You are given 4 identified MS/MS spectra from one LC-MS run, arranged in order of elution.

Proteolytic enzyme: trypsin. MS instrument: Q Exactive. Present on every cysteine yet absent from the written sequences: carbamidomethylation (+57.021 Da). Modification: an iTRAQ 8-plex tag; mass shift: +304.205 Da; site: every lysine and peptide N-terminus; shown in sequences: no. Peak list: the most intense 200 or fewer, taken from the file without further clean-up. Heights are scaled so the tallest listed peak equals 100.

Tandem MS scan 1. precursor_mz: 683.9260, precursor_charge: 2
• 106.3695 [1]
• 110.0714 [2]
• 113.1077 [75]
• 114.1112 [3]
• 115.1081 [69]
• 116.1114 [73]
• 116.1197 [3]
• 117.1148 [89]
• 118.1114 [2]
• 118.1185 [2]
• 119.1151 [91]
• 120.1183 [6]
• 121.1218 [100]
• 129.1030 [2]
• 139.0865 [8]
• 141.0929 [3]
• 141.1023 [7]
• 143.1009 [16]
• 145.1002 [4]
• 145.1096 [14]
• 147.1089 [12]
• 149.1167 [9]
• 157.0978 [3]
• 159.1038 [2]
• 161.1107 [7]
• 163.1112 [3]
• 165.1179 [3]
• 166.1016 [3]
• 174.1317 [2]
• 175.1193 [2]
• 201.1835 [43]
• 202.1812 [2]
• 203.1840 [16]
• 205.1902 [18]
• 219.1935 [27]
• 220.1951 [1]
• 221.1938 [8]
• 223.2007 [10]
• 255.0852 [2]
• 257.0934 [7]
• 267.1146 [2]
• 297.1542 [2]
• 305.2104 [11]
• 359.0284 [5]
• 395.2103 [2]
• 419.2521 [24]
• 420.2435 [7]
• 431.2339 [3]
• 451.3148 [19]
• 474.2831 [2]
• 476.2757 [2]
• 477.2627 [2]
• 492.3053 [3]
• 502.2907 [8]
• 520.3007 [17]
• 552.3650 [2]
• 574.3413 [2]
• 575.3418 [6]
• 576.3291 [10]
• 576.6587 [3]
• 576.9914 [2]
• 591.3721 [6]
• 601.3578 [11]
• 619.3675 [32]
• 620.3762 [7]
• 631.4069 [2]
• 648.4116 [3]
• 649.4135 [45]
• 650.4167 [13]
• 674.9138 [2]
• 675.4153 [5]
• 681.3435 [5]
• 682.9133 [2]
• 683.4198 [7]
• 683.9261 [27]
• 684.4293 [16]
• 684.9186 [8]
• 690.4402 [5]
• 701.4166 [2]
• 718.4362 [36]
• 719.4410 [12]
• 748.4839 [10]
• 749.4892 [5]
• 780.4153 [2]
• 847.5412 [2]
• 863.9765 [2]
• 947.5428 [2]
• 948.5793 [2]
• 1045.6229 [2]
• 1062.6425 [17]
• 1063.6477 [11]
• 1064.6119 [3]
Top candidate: NTVVPTK
Match probability: 0.99
Precursor neutral mass: 1365.837 Da
Order taken from the database: none
Peak annotations:
* 113.1077 = reporter
* 114.1112 = reporter
* 115.1081 = reporter
* 116.1114 = reporter
* 116.1197 = reporter
* 117.1148 = reporter
* 118.1114 = reporter
* 118.1185 = reporter
* 119.1151 = reporter
* 120.1183 = reporter
* 121.1218 = reporter
* 305.2104 = tag ion
* 419.2521 = b1
* 451.3148 = y1
* 492.3053 = a2
* 502.2907 = b2-18
* 520.3007 = b2
* 552.3650 = y2
* 591.3721 = a3
* 601.3578 = b3-18
* 619.3675 = b3
* 620.3762 = b3 isotope
* 631.4069 = y3-18
* 649.4135 = y3
* 650.4167 = y3 isotope
* 674.9138 = prec-18^2+
* 675.4153 = prec-17^2+
* 683.9261 = prec^2+
* 684.4293 = prec^2+ isotope
* 690.4402 = a4
* 718.4362 = b4
* 719.4410 = b4 isotope
* 748.4839 = y4
* 749.4892 = y4 isotope
* 847.5412 = y5

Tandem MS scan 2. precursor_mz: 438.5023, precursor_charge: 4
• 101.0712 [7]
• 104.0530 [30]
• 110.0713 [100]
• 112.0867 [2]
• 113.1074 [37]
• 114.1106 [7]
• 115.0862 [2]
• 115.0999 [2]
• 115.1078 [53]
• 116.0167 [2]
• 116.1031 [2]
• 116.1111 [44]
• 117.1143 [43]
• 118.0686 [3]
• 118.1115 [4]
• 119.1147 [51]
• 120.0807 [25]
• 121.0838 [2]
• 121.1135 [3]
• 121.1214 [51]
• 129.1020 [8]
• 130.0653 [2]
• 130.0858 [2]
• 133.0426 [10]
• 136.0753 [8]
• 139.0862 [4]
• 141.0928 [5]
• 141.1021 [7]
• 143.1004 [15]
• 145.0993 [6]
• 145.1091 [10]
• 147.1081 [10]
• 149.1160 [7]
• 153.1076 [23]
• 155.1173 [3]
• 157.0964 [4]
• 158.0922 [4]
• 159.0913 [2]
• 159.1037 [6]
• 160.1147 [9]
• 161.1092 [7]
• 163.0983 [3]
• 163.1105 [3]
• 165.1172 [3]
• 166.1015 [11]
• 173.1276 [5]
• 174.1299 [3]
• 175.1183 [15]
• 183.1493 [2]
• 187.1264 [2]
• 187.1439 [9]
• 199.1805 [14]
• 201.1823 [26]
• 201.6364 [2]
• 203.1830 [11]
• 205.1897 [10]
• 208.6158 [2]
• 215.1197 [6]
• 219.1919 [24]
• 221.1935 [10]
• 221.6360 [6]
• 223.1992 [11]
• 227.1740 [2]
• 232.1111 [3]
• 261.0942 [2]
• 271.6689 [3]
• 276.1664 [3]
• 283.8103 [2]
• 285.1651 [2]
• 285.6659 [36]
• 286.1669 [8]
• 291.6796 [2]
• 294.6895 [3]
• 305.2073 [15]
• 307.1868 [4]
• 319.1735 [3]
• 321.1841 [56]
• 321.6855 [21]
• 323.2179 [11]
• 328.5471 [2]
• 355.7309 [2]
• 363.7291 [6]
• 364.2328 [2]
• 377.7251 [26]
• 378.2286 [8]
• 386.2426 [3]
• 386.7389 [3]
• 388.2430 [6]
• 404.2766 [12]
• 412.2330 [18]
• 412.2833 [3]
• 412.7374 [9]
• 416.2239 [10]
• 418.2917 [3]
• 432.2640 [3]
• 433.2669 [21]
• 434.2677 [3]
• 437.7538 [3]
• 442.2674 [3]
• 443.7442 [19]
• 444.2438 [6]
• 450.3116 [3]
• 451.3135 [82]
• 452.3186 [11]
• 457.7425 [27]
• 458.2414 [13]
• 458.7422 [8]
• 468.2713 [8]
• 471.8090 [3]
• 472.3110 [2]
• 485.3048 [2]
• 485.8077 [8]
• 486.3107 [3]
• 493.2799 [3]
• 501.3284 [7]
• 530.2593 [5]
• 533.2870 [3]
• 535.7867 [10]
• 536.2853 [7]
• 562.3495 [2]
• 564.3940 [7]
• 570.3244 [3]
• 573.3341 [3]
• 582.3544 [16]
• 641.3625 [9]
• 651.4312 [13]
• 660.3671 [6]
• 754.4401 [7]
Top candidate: QHALCVGVMK
Match probability: 0.99
Precursor neutral mass: 1749.980 Da
Order taken from the database: V6-G7
Peak annotations:
* 101.0712 = Q immonium
* 104.0530 = M immonium
* 110.0713 = H immonium
* 113.1074 = reporter
* 114.1106 = reporter
* 115.1078 = reporter
* 116.1031 = reporter
* 116.1111 = reporter
* 117.1143 = reporter
* 118.1115 = reporter
* 119.1147 = reporter
* 121.1135 = reporter
* 121.1214 = reporter
* 129.1020 = int(VG-28)
* 133.0426 = C(cam) immonium
* 157.0964 = int(VG)
* 285.6659 = b2^2+
* 286.1669 = b2^2+ isotope
* 291.6796 = y2^2+
* 305.2073 = tag ion
* 321.1841 = b3^2+
* 321.6855 = b3^2+ isotope
* 377.7251 = b4^2+
* 378.2286 = b4^2+ isotope
* 433.2669 = b1
* 434.2677 = b1 isotope
* 451.3135 = y1
* 452.3186 = y1 isotope
* 457.7425 = b5^2+
* 458.2414 = b5^2+ isotope
* 458.7422 = b5^2+ 2nd isotope
* 535.7867 = b7^2+
* 536.2853 = b7^2+ isotope
* 570.3244 = b2
* 582.3544 = y2
* 641.3625 = b3
* 754.4401 = b4

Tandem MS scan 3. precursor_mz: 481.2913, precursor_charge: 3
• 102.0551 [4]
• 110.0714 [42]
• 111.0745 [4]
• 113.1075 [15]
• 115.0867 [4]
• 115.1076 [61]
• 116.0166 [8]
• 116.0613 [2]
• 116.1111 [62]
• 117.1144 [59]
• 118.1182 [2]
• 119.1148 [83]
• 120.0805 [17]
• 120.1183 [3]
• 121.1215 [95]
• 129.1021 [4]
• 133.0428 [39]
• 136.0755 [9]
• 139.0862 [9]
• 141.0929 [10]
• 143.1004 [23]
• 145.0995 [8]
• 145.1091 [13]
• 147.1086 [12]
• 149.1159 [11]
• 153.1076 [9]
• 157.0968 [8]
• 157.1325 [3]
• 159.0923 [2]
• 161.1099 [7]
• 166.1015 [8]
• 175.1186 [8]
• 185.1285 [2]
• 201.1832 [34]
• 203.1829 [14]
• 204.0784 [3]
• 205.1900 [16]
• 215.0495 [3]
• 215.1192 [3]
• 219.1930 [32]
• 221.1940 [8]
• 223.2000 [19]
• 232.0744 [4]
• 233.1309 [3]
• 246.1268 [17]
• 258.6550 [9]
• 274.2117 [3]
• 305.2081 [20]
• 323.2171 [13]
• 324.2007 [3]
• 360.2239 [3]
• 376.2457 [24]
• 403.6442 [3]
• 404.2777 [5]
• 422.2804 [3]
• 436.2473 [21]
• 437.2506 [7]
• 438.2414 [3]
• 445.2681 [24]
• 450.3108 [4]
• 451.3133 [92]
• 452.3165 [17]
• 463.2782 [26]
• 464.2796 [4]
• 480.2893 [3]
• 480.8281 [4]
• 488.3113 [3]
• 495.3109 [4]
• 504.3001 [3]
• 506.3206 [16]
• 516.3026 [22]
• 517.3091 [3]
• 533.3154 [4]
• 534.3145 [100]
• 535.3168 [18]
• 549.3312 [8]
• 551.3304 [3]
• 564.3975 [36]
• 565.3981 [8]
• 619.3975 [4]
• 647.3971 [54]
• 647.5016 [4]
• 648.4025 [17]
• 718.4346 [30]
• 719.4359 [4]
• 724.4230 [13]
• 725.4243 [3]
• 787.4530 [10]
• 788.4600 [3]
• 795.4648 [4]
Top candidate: ASALACLK
Match probability: 0.99
Precursor neutral mass: 1440.852 Da
Order taken from the database: none
Peak annotations:
* 113.1075 = reporter
* 115.1076 = reporter
* 116.1111 = reporter
* 117.1144 = reporter
* 118.1182 = reporter
* 119.1148 = reporter
* 120.1183 = reporter
* 121.1215 = reporter
* 133.0428 = C(cam) immonium
* 157.1325 = int(AL-28)
* 185.1285 = int(AL)
* 204.0784 = int(AC-28)
* 232.0744 = int(AC)
* 305.2081 = tag ion
* 376.2457 = b1
* 445.2681 = b2-18
* 451.3133 = y1
* 452.3165 = y1 isotope
* 463.2782 = b2
* 464.2796 = b2 isotope
* 506.3206 = a3
* 516.3026 = b3-18
* 517.3091 = b3-18 isotope
* 534.3145 = b3
* 535.3168 = b3 isotope
* 564.3975 = y2
* 565.3981 = y2 isotope
* 647.3971 = b4
* 648.4025 = b4 isotope
* 718.4346 = b5
* 719.4359 = b5 isotope
* 724.4230 = y3
* 725.4243 = y3 isotope
* 795.4648 = y4

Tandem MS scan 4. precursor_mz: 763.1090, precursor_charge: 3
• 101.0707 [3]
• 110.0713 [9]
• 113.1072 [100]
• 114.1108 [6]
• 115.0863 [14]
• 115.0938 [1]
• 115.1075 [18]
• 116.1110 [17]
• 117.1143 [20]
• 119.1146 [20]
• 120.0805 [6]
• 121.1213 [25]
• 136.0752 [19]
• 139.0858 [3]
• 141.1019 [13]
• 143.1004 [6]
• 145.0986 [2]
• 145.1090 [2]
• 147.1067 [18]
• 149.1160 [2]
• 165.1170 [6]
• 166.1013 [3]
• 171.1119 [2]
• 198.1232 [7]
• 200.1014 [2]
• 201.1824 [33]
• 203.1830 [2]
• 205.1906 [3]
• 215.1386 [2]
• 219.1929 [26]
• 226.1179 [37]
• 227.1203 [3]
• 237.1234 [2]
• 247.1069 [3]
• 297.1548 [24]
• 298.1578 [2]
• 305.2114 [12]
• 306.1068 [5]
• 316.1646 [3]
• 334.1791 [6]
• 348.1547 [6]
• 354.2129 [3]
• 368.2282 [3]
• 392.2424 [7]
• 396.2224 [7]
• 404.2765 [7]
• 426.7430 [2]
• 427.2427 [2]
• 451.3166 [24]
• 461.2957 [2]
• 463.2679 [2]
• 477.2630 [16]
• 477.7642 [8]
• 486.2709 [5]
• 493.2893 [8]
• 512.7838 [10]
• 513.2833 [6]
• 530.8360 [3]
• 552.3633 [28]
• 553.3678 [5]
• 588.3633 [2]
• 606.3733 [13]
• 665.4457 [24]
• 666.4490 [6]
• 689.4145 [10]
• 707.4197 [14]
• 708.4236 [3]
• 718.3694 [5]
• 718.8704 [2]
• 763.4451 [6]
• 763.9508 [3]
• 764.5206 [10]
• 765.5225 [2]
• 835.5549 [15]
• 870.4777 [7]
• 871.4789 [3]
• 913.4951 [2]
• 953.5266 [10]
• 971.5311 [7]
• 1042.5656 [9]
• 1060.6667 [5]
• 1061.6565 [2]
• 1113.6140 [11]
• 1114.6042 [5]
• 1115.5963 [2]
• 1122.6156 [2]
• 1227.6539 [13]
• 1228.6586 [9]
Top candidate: STLTYTAANPQAVITK
Match probability: 0.99
Precursor neutral mass: 2286.305 Da
Order taken from the database: P10-Q11, A12-V13
Peak annotations:
* 101.0707 = Q immonium
* 113.1072 = reporter
* 114.1108 = reporter
* 115.1075 = reporter
* 116.1110 = reporter
* 117.1143 = reporter
* 119.1146 = reporter
* 121.1213 = reporter
* 136.0752 = Y immonium
* 171.1119 = int(AV)
* 198.1232 = int(PQ-28)
* 200.1014 = int(QA)
* 215.1386 = int(TL)
* 226.1179 = int(PQ)
* 227.1203 = int(PQ) isotope
* 297.1548 = int(PQA)
* 298.1578 = int(PQA) isotope
* 305.2114 = tag ion
* 392.2424 = b1
* 396.2224 = int(PQAV)
* 451.3166 = y1
* 493.2893 = b2
* 530.8360 = y7^2+
* 552.3633 = y2
* 553.3678 = y2 isotope
* 588.3633 = b3-18
* 606.3733 = b3
* 665.4457 = y3
* 666.4490 = y3 isotope
* 689.4145 = b4-18
* 707.4197 = b4
* 708.4236 = b4 isotope
* 835.5549 = y5
* 870.4777 = b5
* 871.4789 = b5 isotope
* 953.5266 = b6-18
* 971.5311 = b6
* 1042.5656 = b7
* 1060.6667 = y7
* 1113.6140 = b8
* 1227.6539 = b9
* 1228.6586 = b9 isotope